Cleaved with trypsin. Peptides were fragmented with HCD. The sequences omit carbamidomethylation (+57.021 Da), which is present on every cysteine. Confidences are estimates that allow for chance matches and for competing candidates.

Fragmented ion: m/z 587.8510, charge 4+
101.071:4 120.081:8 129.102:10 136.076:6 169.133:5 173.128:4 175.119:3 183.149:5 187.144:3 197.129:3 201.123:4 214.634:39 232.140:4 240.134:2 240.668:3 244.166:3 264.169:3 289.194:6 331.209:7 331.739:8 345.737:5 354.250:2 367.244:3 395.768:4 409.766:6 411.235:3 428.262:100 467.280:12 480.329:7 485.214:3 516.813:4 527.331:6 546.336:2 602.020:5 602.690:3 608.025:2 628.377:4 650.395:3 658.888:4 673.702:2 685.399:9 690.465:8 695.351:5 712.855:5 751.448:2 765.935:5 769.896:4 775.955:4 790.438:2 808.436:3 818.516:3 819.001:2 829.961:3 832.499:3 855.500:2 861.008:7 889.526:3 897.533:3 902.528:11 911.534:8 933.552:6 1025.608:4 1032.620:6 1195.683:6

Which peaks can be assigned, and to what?
  175.119 y1
  232.140 y2
  331.209 y3
  428.262 y4
  214.634 y4^2
  527.331 y5
  264.169 y5^2
  628.377 y6
  685.399 y7
  855.500 y9
  1025.608 y11
  658.888 y13^2
  765.935 y15^2
  829.961 y16^2
  367.244 b3
  480.329 b4
  240.668 b4^2
  289.194 b5^2
  690.465 b6
  345.737 b6^2
  409.766 b7^2
  933.552 b8
  467.280 b8^2
  1032.620 b9
  516.813 b9^2
  1195.683 b10
  775.955 b14^2
  832.499 b15^2
  861.008 b16^2
  911.534 b17^2
  608.025 b17^3
  411.235 y4-NH3
  902.528 b17-H2O^2
  183.149 a2
  169.133 internal VP-CO
  173.128 internal TV-CO
  197.129 internal VP
  201.123 internal TV
  101.071 imm. Q
  136.076 imm. Y

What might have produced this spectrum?
PLRLPLQDVYKIGGIGTVPVGR [high]